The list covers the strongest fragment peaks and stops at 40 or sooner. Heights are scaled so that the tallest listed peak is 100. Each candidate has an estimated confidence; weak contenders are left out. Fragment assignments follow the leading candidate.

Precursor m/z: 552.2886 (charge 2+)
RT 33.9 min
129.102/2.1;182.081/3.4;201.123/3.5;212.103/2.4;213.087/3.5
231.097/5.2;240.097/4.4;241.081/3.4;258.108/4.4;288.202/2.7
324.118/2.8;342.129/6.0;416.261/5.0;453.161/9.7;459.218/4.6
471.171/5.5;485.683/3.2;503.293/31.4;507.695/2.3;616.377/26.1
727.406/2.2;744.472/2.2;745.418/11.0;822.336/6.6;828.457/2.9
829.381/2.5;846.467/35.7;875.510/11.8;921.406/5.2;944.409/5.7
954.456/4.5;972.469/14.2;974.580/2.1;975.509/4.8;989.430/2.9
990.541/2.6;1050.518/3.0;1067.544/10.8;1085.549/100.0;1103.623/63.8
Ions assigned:
288.202  y2
416.261  y3
503.293  y4
616.377  y5
745.418  y6
846.467  y7
975.509  y8
258.108  b2
972.469  b8
727.406  y6-H2O
828.457  y7-H2O
240.097  b2-H2O
241.081  b2-NH3
342.129  b3-NH3
471.171  b4-NH3
954.456  b8-H2O
Candidate sequences:
#1 QETELSQRI (confidence 99%)
PTMs: none; Formula: C45H78N14O18; Intensity explained: 39%; Backbone bonds with an ion: 8 of 8; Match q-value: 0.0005
Probable co-eluting peptide: GTDGGRYDVY, 2+, precursor 551.74. Ions: y1 182.081, b8 822.336, y7 829.381, b9 921.406, y8 944.409

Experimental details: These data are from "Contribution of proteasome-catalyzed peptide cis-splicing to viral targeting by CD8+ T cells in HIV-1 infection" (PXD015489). Sample from Homo sapiens. The study asks whether proteasome-catalyzed peptide cis-splicing generates HLA class I-bound HIV-1 epitopes on infected cells. HLA-I peptides were immunoprecipitated from HIV-1-infected and uninfected human cell lines (C8166 T cells and CD4.221 single HLA allele transfectants) and sequenced de novo by LC-MS/MS to find spliced viral peptides. Sample details: strain: C8166; material: T cell line cells; treatment: uninfected; extract: HLA class I-bound peptides (W6/32 immunoprecipitation). Keep in mind that nobody digested this sample with a protease before measuring it. Which instrument? Orbitrap Fusion Lumos.